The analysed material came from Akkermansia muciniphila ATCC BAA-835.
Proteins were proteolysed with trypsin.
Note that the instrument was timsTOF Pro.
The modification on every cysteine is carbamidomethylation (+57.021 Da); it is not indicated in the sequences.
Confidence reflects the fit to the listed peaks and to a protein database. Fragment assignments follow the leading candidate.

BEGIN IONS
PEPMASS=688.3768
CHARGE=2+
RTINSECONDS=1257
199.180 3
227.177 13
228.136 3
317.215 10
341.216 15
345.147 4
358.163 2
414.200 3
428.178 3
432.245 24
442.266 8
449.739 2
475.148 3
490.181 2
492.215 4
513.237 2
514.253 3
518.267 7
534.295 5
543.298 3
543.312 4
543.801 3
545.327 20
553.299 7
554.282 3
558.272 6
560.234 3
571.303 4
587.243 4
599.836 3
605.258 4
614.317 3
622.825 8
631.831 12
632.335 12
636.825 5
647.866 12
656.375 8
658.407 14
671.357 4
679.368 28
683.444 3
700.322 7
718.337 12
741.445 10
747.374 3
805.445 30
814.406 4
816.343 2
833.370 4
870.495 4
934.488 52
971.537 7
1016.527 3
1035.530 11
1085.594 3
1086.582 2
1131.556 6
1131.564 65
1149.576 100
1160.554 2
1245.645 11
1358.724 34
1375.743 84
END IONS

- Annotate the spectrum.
  317.215: y3, 432.245: y4, 545.327: y5, 658.407: y6, 805.445: y7, 934.488: y8, 1035.530: y9, 518.267: y9++, 1149.576: y10, 631.831: y11++, 227.177: b2, 341.216: b3, 442.266: b4, 571.303: b5, 718.337: b6, 741.445: y7-CH4SO, 971.537: y9-CH4SO, 1131.564: y10-H2O, 1245.645: y11-NH3, 599.836: y11-CH4SO++, 622.825: y11-H2O++, 553.299: b5-H2O, 554.282: b5-NH3, 700.322: b6-H2O, 814.406: b7-NH3, 199.180: a2, 543.312: a5, 656.375: p-CH4SO++, 679.368: p-H2O++, 1375.743: p, 632.335: y11++ iso1

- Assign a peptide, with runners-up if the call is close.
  {"LINTEM[+15.9949]LIDGLK": "confident"}